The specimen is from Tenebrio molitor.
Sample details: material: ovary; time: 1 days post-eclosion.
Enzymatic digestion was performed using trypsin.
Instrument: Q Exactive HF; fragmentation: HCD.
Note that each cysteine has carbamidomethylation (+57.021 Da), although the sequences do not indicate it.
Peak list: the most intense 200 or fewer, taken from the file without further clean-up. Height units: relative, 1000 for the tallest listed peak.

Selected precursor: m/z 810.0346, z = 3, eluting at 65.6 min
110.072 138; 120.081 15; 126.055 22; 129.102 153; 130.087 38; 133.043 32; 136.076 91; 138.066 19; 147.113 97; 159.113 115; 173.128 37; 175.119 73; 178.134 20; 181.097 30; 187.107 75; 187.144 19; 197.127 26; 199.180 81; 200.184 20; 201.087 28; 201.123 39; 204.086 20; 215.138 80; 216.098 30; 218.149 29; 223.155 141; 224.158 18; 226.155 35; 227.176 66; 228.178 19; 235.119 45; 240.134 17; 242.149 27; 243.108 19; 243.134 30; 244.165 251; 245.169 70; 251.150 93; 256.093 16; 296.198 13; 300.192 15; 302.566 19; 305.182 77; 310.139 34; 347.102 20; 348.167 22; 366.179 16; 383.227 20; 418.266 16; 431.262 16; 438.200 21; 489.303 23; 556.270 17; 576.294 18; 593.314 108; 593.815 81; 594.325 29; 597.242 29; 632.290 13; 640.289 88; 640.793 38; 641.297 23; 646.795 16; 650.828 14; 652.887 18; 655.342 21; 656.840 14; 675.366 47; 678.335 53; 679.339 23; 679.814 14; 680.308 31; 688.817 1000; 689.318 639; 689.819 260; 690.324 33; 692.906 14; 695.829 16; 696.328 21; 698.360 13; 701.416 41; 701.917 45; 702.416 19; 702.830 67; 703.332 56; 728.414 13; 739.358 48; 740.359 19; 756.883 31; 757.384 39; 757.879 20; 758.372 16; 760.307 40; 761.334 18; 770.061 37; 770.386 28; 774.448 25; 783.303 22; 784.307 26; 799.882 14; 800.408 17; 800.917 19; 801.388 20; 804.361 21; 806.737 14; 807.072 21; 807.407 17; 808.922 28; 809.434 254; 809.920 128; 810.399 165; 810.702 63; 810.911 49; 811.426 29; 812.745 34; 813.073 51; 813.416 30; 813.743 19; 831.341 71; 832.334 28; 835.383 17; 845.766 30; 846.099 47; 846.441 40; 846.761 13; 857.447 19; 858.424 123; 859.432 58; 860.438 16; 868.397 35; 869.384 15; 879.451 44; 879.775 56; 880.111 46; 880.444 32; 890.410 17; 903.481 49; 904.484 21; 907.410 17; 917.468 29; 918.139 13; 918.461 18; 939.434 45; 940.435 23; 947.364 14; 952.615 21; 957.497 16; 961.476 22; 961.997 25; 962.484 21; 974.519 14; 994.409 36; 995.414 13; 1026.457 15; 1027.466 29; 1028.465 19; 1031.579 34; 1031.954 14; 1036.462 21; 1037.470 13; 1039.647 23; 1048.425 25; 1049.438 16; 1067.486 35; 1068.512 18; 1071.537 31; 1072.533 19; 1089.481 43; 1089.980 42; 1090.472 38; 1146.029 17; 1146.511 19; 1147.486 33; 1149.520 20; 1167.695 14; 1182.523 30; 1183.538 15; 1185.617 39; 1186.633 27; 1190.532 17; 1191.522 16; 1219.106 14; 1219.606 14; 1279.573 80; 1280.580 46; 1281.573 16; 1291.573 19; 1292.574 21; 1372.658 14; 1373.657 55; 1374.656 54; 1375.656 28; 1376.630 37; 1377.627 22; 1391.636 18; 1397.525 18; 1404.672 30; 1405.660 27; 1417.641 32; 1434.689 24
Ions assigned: 147.113: y1; 218.149: y2; 305.182: y3; 418.266: y4; 489.303: y5; 675.366: y7; 903.481: y9; 1031.579: y10; 1434.689: y13; 1031.954: y18^2+; 1089.481: y19^2+; 1146.029: y20^2+; 251.150: b2; 366.179: b3; 597.242: b5; 760.307: b6; 831.341: b7; 994.409: b8; 1397.525: b11; 129.102: y1-H2O; 130.087: y1-NH3; 201.123: y2-NH3; 348.167: b3-H2O; 223.155: a2; 804.361: parent-NH3^3+; 347.102: internal-DCA; 110.072: immonium H; 133.043: immonium C(cam); 136.076: immonium Y; 224.158: a2 13C; 904.484: y9 13C; 995.414: b8 13C; 1089.980: y19^2+ 13C; 1090.472: y19^2+ 13C2
Best hit: HIDCAYAYCNEKEVGEAISAK
Reliability: 99%
Mods: only the fixed ones
Theoretical neutral mass: 2427.0835 Da
Precursor error: -0.6 ppm
Explained intensity: 17%
Bonds covered: 15 of 20
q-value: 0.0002
Measured neutral mass: 2427.082 Da